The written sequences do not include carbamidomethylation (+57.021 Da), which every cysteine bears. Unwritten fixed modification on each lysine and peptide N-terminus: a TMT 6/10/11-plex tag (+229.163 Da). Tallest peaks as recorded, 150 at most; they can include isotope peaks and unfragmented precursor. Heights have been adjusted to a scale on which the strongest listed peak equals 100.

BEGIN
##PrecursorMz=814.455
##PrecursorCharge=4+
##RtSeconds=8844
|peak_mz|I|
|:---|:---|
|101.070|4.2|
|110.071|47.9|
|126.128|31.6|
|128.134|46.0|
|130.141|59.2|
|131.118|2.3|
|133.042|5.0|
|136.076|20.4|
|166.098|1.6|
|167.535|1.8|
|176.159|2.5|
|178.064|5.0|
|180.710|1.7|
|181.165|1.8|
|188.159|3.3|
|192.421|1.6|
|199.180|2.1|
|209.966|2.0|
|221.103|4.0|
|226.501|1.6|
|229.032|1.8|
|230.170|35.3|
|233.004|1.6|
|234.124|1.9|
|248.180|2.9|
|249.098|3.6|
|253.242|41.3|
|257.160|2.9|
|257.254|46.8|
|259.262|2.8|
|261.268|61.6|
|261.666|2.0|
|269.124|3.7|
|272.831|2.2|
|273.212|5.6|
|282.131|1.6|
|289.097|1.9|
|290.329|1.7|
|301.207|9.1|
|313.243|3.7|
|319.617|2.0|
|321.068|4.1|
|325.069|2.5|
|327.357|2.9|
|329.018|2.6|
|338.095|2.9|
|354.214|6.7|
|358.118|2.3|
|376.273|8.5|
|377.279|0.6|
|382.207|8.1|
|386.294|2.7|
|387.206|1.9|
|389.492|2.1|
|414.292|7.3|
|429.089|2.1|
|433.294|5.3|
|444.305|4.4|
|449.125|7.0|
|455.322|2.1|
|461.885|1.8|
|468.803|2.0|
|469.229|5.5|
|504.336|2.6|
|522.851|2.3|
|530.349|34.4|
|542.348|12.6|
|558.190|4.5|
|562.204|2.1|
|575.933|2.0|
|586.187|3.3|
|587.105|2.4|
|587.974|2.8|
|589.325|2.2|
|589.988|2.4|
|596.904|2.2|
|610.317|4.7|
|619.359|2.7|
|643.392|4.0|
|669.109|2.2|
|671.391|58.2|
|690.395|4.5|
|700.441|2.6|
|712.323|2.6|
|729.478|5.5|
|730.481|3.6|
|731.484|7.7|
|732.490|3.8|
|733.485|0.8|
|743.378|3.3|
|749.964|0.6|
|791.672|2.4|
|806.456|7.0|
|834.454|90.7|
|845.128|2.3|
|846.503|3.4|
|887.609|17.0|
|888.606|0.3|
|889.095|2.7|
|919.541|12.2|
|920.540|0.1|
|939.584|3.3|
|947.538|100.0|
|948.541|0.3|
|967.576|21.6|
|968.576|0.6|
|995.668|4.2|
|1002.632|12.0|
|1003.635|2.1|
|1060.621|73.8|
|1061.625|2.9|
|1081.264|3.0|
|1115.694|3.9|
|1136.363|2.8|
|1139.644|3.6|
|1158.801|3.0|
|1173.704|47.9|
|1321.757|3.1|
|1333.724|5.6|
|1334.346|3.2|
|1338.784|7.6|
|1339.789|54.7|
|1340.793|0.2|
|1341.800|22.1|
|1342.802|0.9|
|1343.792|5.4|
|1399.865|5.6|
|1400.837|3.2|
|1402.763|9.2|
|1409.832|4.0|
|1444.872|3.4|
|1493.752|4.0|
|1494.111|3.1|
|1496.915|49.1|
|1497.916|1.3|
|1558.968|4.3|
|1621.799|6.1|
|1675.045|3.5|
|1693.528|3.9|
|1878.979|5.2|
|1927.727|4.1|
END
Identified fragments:
y1	376.273
y2	433.294
y3	530.349
y4	887.609
y4(2+)	444.305
y5	1002.632
y10	1399.865
y10(2+)	700.441
y11	1496.915
b1	301.207
b2	414.292
b3	542.348
b4	671.391
b5	834.454
b6	947.538
b7	1060.621
b8	1173.704
b9	1333.724
b10	1493.752
b21-18(2+)	1402.763
a1	273.212
a2	386.294
a4	643.392
a5	806.456
a6	919.541
int. PGGG	269.124
int. CQ	289.097
int. CC	321.068
int. PGGGL	382.207
int. LIC	387.206
int. CCQ	449.125
int. CCQH	586.187
imm Q	101.070
imm H	110.071
imm C(cam)	133.042
imm Y	136.076
intact tag	230.170
tag reporter	126.128
tag reporter	128.134
tag reporter	130.141
y1 13C	377.279
y4 13C	888.606
a6 13C	920.540
b6 13C	948.541
y5 13C	1003.635
b7 13C	1061.625
y11 13C	1497.916
Best hit: ALQEYILICCQHPGGGLIDKPGK
Estimated confidence: confident
Modifications: only the fixed ones

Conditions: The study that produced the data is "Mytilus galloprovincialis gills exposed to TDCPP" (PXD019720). The sample material stems from Mytilus galloprovincialis. Conditions of this sample: run type: fraction series; material: gills; mixed conditions: control, solvent control (acetone) and TDCPP 10 µg/L at 7 and 28 days; extract: high pH reversed-phase peptide fraction; fraction: fraction 7. For digestion, trypsin was used. Acquisition was done on LTQ Orbitrap Elite.